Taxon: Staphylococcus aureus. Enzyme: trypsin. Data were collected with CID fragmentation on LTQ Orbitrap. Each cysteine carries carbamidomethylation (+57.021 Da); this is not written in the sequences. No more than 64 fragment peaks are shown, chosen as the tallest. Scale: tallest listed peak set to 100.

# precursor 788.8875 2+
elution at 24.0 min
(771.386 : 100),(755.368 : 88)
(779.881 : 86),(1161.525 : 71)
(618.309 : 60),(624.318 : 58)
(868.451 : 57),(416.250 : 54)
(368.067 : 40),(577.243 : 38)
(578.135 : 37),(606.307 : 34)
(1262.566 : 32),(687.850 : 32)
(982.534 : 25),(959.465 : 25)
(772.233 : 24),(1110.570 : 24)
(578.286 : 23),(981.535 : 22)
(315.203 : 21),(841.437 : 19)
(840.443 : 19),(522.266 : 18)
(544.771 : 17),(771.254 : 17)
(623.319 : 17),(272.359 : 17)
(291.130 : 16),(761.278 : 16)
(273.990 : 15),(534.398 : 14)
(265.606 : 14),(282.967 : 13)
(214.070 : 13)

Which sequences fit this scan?
MATYEILHSDTPAK, probability 0.99

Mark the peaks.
{"y3": 315.20, "y4": 416.25, "y6": 618.31, "y7": 755.37, "y8": 868.45, "y9": 981.54, "y10": 1110.57, "y12^2": 687.85, "b8": 959.47, "b10": 1161.53, "b11": 1262.57, "p-18^2": 779.88, "y9 isotope": 982.53}